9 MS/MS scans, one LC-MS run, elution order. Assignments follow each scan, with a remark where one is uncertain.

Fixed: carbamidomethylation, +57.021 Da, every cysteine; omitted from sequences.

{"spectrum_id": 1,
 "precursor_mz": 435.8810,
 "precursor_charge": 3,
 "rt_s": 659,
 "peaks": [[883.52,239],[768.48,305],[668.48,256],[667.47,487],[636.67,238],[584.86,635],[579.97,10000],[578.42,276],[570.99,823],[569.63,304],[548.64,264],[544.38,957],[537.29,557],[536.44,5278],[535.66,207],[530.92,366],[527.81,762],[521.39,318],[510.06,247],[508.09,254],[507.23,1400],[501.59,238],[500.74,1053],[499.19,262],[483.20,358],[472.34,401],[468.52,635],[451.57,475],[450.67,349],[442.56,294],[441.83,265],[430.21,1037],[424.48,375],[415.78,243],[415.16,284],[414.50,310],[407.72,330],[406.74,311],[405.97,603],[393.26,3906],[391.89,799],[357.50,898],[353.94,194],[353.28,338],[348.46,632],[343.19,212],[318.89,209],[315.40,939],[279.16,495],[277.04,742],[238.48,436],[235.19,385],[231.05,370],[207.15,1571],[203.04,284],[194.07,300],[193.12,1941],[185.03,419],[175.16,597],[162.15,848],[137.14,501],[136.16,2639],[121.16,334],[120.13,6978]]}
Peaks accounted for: y(8)++ = 393.26; y(11)++ +GND = 536.44; y(12)++ +S = 579.97; b(2)+ +FS = 235.19; y(12)-H2O++ = 570.99; a(2)+ = 207.15; precursor-H2O+++ = 430.21; immonium F = 120.13
Sequence: FSGNDTGGRRPAA - probable
Mods: none; Molecular formula: C53H84N20O19; Error: -0.8 ppm; Observed mass: 1304.621 Da

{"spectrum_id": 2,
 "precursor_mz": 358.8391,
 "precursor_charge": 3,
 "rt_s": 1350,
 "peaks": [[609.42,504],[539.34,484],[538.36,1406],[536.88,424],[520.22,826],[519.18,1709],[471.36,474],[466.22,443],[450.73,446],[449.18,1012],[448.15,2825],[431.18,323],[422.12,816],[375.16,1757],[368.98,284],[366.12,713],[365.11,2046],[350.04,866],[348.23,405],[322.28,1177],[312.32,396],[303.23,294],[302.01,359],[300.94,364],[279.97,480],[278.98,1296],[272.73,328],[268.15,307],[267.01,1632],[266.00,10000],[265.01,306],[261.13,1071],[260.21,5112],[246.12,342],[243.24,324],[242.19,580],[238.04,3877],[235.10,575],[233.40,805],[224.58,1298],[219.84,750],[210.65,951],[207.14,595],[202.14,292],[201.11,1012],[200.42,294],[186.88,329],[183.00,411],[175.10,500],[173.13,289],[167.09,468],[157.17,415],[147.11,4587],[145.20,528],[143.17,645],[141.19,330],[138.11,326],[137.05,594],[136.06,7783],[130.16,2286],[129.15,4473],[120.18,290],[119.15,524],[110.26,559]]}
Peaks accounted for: no ion series assigned
Sequence: no peptide assigned
Observed mass: 1073.495 Da

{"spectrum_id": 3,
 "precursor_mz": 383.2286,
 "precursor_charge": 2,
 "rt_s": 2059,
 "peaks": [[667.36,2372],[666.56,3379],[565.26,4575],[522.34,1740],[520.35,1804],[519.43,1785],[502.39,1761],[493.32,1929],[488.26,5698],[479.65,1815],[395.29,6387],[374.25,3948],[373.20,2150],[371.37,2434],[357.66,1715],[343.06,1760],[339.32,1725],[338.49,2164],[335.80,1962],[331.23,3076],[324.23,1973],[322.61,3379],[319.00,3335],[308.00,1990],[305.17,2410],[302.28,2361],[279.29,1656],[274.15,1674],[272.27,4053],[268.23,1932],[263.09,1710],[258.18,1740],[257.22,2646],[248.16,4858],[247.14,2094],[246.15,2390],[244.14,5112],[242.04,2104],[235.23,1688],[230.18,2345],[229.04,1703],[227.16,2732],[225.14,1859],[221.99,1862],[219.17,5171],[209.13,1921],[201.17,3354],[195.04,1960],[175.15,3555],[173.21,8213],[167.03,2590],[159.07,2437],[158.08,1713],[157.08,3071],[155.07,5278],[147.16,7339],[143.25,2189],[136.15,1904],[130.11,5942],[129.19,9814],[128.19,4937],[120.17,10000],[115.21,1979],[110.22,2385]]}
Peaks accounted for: y(1)+ +K = 147.16; y(2)+ +T = 248.16; y(3)+ +F = 395.29; y(5)+ +GL = 565.26; y(6)+ +T = 666.56; b(2)+ +VT = 201.17; b(3)+ +G = 258.18; y(1)-H2O+ = 129.19; a(2)+ = 173.21; a(3)+ or y(2)-H2O+ = 230.18; precursor-H2O++ = 374.25; immonium F = 120.17
Sequence: VTGLFTK - probable
Mods: none; Molecular formula: C36H60N8O10; Error: -0.8 ppm; Observed mass: 764.443 Da

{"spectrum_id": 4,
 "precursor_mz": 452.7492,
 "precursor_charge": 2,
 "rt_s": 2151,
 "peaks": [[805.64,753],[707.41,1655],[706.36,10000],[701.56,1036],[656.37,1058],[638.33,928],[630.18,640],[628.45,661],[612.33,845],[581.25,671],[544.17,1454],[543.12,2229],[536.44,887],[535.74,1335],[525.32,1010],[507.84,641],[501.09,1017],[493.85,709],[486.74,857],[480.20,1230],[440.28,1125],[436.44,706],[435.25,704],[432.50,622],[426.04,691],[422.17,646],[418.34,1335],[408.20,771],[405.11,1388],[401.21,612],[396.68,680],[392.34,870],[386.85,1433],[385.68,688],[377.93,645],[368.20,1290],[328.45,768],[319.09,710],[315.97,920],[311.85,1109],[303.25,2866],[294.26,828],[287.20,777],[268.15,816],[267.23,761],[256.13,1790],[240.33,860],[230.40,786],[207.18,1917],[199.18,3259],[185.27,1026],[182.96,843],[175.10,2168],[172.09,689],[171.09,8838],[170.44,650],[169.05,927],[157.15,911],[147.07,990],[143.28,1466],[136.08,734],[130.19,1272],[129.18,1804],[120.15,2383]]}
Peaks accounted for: y(1)+ +R = 175.10; y(3)+ +TE = 405.11; y(6)+ +GLM = 706.36; b(2)+ +VV = 199.18; b(3)+ +G = 256.13; y(1)-H2O+ = 157.15; y(2)-NH3+ = 287.20; a(2)+ = 171.09; y(6)+ iso1 = 707.41
Sequence: VVGLMTER - probable
Mods: none; Molecular formula: C38H69N11O12S; Error: -1.0 ppm; Observed mass: 903.484 Da

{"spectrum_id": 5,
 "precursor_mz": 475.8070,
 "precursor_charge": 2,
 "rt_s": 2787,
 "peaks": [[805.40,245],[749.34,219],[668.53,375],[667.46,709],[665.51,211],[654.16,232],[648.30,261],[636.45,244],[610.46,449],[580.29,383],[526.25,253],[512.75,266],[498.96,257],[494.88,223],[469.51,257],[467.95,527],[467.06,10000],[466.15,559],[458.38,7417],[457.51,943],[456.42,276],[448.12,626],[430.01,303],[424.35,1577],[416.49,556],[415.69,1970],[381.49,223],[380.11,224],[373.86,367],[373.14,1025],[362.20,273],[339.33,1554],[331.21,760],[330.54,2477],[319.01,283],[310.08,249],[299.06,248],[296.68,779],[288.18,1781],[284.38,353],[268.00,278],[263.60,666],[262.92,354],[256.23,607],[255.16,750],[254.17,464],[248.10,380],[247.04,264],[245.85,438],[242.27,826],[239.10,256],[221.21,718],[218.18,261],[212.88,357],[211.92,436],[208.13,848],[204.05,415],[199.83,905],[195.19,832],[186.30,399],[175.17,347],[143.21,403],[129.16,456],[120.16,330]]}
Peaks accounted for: no ion series assigned
Sequence: no peptide assigned
Observed mass: 949.599 Da

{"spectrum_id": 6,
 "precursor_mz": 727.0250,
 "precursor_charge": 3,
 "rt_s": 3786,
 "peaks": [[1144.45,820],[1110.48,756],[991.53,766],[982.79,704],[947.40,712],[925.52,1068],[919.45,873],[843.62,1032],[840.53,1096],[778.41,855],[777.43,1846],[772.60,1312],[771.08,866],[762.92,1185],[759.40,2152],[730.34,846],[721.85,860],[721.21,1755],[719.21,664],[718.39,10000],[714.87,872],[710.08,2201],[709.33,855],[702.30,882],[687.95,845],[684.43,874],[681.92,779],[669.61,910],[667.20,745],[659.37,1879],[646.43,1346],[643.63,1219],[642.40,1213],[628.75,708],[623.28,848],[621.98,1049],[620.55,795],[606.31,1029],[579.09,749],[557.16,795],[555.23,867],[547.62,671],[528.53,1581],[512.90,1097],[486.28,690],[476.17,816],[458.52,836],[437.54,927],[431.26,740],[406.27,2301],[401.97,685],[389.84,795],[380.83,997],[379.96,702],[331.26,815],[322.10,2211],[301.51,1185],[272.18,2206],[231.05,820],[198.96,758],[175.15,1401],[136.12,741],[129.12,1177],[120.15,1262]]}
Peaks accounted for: y(1)+ +R = 175.15; y(3)+ +GV = 331.26; y(6)+ +TVD = 646.43; y(18)+++ = 684.43; b(8)++ = 486.28; b(11)++ +VGQ = 628.75; b(10)-NH3+ = 1110.48; y(10)++ or b(10)-H2O++ = 555.23; y(13)++ or b(12)++ = 702.30; b(6)-H2O+ or y(7)-H2O+ = 759.40; y(7)+ or b(6)+ = 777.43; precursor-H2O+++ = 721.21; immonium F = 120.15; immonium Y = 136.12
Sequence: EAEQRYPPVGQFMTVDGVR - probable
Mods: none; Molecular formula: C95H147N27O30S; Error: +0.2 ppm; Observed mass: 2178.053 Da

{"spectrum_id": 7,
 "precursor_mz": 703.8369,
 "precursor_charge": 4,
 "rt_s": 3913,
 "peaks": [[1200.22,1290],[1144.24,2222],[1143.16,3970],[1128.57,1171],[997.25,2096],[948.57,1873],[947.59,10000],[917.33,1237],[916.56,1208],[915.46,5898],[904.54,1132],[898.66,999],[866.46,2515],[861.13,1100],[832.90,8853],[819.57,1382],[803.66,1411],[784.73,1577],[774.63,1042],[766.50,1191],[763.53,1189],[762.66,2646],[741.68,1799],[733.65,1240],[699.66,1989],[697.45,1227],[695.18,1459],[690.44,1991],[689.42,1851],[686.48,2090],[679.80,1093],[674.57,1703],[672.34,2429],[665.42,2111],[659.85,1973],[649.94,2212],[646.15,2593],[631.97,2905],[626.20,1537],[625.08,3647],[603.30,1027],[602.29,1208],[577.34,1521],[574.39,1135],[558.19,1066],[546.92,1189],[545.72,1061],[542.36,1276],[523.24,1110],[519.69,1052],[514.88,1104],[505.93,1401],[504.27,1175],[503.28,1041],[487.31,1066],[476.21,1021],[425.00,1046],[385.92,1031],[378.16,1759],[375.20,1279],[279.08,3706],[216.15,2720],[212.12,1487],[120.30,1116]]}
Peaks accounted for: y(4)+ = 503.28; y(5)+ +V = 602.29; y(13)+++ = 523.24; y(16)++ +PTE = 947.59; y(17)++ +V = 997.25; y(19)++ +YE = 1143.16; y(19)+++ = 762.66; y(20)++ +N = 1200.22; y(21)+++ +P = 832.90; b(2)+ +TN = 216.15; y(6)-NH3+ = 672.34; y(6)+ or b(12)++ = 689.42; precursor-H2O++++ = 699.66
Sequence: TNTPNYEVPTEMRDFAEKSVEQAR - probable
Mods: none; Molecular formula: C119H186N34O43S; Error: +1.8 ppm; Observed mass: 2811.318 Da

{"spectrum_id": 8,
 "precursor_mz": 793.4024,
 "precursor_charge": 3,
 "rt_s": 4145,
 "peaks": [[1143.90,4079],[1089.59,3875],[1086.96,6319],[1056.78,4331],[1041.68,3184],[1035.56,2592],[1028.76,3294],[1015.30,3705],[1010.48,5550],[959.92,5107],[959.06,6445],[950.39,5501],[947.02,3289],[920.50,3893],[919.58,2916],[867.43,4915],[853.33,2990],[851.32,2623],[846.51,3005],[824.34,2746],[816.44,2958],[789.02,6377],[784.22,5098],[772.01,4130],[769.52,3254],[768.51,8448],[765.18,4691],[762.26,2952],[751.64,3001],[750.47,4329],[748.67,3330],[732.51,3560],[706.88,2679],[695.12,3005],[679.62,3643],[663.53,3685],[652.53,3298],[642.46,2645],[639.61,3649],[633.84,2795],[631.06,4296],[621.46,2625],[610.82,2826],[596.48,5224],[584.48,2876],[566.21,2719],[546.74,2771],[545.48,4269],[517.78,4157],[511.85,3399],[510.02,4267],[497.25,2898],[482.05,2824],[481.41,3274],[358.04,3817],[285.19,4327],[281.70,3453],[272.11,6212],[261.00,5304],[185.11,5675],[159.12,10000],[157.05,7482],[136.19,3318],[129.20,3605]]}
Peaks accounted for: no ion series assigned
Sequence: unidentified
Observed mass: 2377.185 Da

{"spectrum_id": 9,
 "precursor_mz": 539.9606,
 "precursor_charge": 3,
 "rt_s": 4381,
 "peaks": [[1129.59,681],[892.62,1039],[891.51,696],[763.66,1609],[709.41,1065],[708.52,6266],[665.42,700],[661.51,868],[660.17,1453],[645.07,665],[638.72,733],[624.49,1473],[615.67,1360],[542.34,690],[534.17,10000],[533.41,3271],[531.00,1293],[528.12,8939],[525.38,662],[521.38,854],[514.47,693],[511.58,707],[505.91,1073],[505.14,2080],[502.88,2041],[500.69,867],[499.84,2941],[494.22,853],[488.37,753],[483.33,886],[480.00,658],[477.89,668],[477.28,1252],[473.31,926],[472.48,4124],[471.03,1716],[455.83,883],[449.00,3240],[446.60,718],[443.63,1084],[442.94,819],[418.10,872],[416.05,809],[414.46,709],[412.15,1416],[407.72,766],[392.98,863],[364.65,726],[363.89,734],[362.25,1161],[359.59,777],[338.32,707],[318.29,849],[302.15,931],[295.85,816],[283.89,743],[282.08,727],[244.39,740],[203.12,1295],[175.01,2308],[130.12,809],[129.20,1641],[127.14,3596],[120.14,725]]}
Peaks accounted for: y(7)+ = 763.66; y(8)+ +K = 891.51; y(8)++ = 446.60; y(9)++ +L = 502.88; y(11)++ +QD = 624.49; y(12)++ +A = 660.17; y(13)++ +P = 708.52; b(2)+ +AM = 203.12; y(1)-H2O+ = 129.20; y(5)-NH3+ = 542.34; b(3)-H2O+ = 282.08; b(10)-H2O++ = 521.38; a(2)+ = 175.01; precursor-H2O+++ = 534.17; immonium F = 120.14
Sequence: AMPAQDLKGFIEGLK - probable
Mods: none; Molecular formula: C73H120N18O21S; Error: +0.2 ppm; Observed mass: 1616.860 Da

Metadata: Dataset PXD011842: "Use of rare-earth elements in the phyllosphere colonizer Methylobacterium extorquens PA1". Source organism: Methylorubrum extorquens PA1. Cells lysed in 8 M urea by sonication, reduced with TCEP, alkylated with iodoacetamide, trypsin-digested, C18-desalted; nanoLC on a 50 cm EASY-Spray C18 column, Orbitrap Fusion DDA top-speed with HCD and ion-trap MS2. Recorded for this sample: strain: PA1; material: bacterial cells; setting: in planta (Arabidopsis thaliana phyllosphere). Digestion of the proteins employed trypsin. The peptide ions were fragmented by HCD; the mass spectrometer was Orbitrap Fusion. Expect fragment mass errors of up to 0.5 m/z.